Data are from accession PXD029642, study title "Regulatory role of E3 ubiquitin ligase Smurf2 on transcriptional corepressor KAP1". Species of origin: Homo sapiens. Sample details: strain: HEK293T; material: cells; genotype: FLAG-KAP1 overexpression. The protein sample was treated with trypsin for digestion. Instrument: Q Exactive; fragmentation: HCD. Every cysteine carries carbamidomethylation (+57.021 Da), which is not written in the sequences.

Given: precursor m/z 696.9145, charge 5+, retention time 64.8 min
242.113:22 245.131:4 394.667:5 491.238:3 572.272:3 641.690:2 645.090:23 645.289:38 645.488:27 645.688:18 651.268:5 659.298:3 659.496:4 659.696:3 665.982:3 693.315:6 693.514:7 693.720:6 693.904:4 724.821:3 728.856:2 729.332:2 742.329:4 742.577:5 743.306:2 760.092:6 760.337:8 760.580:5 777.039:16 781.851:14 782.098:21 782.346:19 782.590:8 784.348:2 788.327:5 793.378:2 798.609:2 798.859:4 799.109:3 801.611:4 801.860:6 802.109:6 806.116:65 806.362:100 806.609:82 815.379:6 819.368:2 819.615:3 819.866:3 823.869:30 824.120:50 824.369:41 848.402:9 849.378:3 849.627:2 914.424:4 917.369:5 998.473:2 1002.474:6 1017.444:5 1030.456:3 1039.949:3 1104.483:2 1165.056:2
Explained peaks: none
Best hit: no peptide assigned
Observed mass: 3479.536 Da